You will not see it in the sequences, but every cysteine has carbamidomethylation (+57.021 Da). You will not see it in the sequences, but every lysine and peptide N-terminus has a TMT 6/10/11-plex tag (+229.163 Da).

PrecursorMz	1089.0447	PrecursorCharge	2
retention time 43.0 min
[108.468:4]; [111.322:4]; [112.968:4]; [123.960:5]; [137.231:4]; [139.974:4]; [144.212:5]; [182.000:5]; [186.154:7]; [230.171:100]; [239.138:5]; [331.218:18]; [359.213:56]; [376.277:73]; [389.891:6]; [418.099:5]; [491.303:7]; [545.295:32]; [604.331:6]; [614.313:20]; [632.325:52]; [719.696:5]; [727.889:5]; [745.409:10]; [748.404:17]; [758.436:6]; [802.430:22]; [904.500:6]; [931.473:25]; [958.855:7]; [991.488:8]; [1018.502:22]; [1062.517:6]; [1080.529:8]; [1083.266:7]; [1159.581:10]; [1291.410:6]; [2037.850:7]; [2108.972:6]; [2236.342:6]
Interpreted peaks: cleaved tag = 230.171; y1 = 376.277; b1 = 359.213; b3 = 632.325; b2 = 545.295; b6 = 931.473; b5 = 802.430; b7 = 1018.502; b3-H2O = 614.313; a1 = 331.218; y4 = 748.404; y9 = 1159.581; b4 = 745.409; precursor-NH3++ = 1080.529; y7 = 991.488; y2 = 491.303; y8 = 1062.517; a3 = 604.331
Proposed sequence: EWSLGESPAGGEEQDK, 99%
Modifications: only the fixed ones | Chemical formula: C88[13C]8H147N21[15N]2O34 | Calculated monoisotopic mass: 2176.0690 Da | Precursor error: +2.7 ppm | Share of listed intensity explained: 80% | Cleavages seen: 12 of 15 | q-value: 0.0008 | Order not fixed by the main ion series: G10-E12, E13-Q14

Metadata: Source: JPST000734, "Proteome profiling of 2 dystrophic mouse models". Taxonomy: Mus musculus. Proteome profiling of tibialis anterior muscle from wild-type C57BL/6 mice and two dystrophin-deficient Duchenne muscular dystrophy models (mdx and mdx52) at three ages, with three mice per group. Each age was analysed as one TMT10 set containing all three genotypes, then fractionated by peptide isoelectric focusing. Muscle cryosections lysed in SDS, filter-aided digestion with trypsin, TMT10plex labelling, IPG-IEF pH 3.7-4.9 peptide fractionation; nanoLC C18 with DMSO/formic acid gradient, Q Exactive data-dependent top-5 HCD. The sample: strain: C57BL/6 background; material: tibialis anterior muscle; health: mixed: healthy and Duchenne muscular dystrophy models; time: 80 weeks of age; multiplexed genotypes: wild type, mdx, mdx52 (3 mice each); fraction: IEF fraction 02. Digested with trypsin. Recorded with HCD fragmentation (instrument: Q Exactive).